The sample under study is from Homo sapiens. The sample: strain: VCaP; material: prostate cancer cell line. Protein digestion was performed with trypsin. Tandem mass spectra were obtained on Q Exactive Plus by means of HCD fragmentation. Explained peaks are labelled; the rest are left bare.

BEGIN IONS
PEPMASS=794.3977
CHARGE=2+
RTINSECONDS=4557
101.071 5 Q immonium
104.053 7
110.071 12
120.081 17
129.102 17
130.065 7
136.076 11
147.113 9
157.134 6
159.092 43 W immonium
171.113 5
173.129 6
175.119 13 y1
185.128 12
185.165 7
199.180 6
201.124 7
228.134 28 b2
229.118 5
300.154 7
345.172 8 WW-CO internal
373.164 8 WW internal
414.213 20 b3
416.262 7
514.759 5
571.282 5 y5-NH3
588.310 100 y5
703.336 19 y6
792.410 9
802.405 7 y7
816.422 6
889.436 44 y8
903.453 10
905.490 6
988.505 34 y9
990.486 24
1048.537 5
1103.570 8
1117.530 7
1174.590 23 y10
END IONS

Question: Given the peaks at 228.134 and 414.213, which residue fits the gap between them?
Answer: A residue mass of 186.079, that of tryptophan (W), matches the observed gap of 186.079.

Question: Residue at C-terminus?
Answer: Arginine (R).

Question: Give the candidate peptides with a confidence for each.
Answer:
- LNWWVSVDPTSQR (prob. 99%)

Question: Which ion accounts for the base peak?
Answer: m/z 588.310 corresponds to y5, i.e. the last 5 residues (PTSQR), charge 1+.

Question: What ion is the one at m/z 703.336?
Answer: The ion at m/z 703.336 is y6, corresponding to the last 6 residues (DPTSQR), charge 1+.

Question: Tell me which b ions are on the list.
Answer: b2 and b3.

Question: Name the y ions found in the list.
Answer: y1, y5, y6, y7, y8, y9 and y10.